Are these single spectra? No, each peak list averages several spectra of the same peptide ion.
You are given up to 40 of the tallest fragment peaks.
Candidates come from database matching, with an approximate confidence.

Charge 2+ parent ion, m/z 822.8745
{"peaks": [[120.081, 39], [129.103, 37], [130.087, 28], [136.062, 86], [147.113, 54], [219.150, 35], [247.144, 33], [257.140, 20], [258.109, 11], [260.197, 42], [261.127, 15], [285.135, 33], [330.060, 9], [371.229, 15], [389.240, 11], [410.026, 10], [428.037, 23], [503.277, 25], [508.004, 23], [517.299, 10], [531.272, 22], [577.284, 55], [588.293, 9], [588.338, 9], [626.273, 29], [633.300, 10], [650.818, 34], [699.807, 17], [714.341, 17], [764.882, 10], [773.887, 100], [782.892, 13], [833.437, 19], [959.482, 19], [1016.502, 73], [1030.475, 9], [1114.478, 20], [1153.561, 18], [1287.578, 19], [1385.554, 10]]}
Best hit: FVFHGGS[+79.9663]GSTAQEIK
Estimated probability: 90%
Also possible: FVFHGGSGS[+79.9663]TAQEIK, 5%
Same sequence; the site is what is uncertain.
PTMs: phosphorylation on S7
Chemical formula: C70H106N19O25P
Backbone bonds with an ion: 10 of 14
Source protein: Fructose-bisphosphate aldolase class 2 (fbaA, P0AB71)
Protein positions: 262-276
Taxon: Escherichia coli
Order not shown by the fragments: F1-V2, G6-S7, G8-T10
Matched peaks for the leading candidate: 147.113 y1 +K; 260.197 y2 +I; 389.240 y3 +E; 517.299 y4 +Q; 588.338 y5 +A; 833.437 y8 +GST; 1114.478 y11 +GGS[+79.9663]; 626.273 y12 2+ +H; 699.807 y13 2+ +F; 247.144 b2 +FV; 531.272 b4 +FH; 588.293 b5 +G; 1385.554 b13; 129.103 y1-H2O; 130.087 y1-NH3; 371.229 y3-H2O; 959.482 y10-H3PO4; 1016.502 y11-H3PO4; 1153.561 y12-H3PO4; 577.284 y12-H3PO4 2+; 650.818 y13-H3PO4 2+; 714.341 b7-H3PO4; 1030.475 b11-H3PO4; 1287.578 b13-H3PO4; 219.150 a2; 503.277 a4; 773.887 precursor-H3PO4 2+; 257.140 int. FH-CO; 258.109 int. QE; 285.135 int. FH; 120.081 Imm-F

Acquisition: The sample was taken from Escherichia coli. MS/MS fragmentation: HCD.